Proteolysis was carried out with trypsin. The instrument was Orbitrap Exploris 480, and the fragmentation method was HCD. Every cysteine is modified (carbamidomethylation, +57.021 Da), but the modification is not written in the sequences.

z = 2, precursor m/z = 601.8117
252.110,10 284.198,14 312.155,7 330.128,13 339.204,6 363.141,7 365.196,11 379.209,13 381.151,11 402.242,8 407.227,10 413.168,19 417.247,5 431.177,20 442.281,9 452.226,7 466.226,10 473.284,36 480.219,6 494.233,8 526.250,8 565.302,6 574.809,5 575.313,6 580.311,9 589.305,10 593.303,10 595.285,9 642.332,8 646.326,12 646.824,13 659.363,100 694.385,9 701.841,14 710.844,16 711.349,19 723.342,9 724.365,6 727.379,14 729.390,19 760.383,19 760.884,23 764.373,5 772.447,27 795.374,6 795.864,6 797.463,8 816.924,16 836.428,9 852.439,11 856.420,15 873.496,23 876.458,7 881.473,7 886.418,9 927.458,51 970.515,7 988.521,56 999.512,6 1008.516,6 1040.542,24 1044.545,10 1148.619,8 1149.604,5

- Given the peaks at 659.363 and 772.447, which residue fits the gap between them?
  The two peaks differ by 113.084; this matches leucine or isoleucine (L/I), residue mass 113.084.

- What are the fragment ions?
  y3 +NLR 402.242, y4 +A 473.284, y5 +W 659.363, y6 +L 772.447, y7 +T 873.496, y8 +D 988.521, b3 +DVD 330.128, b4 +T 431.177, y5-NH3 642.332, y8-H2O 970.515, b4-H2O 413.168, b5-H2O 526.250, precursor-NH3²⁺ 593.303

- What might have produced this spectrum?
  DVDTLWANLR - 99%
Probable co-eluting peptide: VALVEGGHIAEFYLER (3+), giving b3 284.198, y3 417.247, y4 580.311, y5 727.379, y6 856.420, y7 927.458, y8 1040.542